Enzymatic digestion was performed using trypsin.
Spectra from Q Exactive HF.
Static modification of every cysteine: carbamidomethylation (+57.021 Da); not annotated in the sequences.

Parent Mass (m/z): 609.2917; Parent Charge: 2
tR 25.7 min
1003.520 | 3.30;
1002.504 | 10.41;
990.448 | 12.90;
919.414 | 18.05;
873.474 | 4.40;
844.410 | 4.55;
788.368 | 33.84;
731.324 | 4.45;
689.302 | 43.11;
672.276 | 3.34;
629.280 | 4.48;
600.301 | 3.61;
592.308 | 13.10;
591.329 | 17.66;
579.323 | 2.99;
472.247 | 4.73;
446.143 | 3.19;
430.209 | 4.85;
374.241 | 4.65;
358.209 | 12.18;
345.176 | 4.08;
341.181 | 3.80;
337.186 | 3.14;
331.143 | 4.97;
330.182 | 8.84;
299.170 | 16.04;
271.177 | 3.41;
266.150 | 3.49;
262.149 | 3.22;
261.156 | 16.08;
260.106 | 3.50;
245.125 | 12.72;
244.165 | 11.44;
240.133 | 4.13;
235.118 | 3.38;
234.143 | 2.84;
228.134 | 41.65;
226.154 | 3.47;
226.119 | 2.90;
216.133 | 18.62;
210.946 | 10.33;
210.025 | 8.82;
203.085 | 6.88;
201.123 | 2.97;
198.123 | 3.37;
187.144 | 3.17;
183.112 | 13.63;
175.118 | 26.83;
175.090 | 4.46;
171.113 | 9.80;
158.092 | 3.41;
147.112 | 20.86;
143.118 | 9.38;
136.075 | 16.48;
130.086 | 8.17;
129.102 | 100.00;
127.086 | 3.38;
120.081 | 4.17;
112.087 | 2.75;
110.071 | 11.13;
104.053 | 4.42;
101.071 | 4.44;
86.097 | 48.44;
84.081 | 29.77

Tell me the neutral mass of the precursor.
Taking the proton mass 1.00728 off the m/z and then multiplying by 2 gives 1216.569 Da.

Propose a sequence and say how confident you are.
* GAVAMVGCNNPK, secure

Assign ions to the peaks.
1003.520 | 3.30 [unassigned];
1002.504 | 10.41 [unassigned];
990.448 | 12.90 [y9];
919.414 | 18.05 [y8];
873.474 | 4.40 [unassigned];
844.410 | 4.55 [unassigned];
788.368 | 33.84 [y7];
731.324 | 4.45 [unassigned];
689.302 | 43.11 [y6];
672.276 | 3.34 [y6-17];
629.280 | 4.48 [unassigned];
600.301 | 3.61 [unassigned];
592.308 | 13.10 [unassigned];
591.329 | 17.66 [unassigned];
579.323 | 2.99 [unassigned];
472.247 | 4.73 [y4];
446.143 | 3.19 [int. GCNN];
430.209 | 4.85 [b5];
374.241 | 4.65 [unassigned];
358.209 | 12.18 [y3];
345.176 | 4.08 [unassigned];
341.181 | 3.80 [y3-17];
337.186 | 3.14 [unassigned];
331.143 | 4.97 [unassigned];
330.182 | 8.84 [unassigned];
299.170 | 16.04 [b4];
271.177 | 3.41 [a4];
266.150 | 3.49 [unassigned];
262.149 | 3.22 [unassigned];
261.156 | 16.08 [unassigned];
260.106 | 3.50 [unassigned];
245.125 | 12.72 [unassigned];
244.165 | 11.44 [y2];
240.133 | 4.13 [unassigned];
235.118 | 3.38 [unassigned];
234.143 | 2.84 [unassigned];
228.134 | 41.65 [b3];
226.154 | 3.47 [y2-18];
226.119 | 2.90 [unassigned];
216.133 | 18.62 [unassigned];
210.946 | 10.33 [unassigned];
210.025 | 8.82 [unassigned];
203.085 | 6.88 [unassigned];
201.123 | 2.97 [unassigned];
198.123 | 3.37 [unassigned];
187.144 | 3.17 [unassigned];
183.112 | 13.63 [unassigned];
175.118 | 26.83 [unassigned];
175.090 | 4.46 [unassigned];
171.113 | 9.80 [unassigned];
158.092 | 3.41 [unassigned];
147.112 | 20.86 [y1];
143.118 | 9.38 [unassigned];
136.075 | 16.48 [unassigned];
130.086 | 8.17 [y1-17];
129.102 | 100.00 [y1-18];
127.086 | 3.38 [unassigned];
120.081 | 4.17 [unassigned];
112.087 | 2.75 [unassigned];
110.071 | 11.13 [unassigned];
104.053 | 4.42 [imm. M];
101.071 | 4.44 [a2];
86.097 | 48.44 [unassigned];
84.081 | 29.77 [imm. K-17]

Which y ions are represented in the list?
y1, y2, y3, y4, y6, y7, y8 and y9.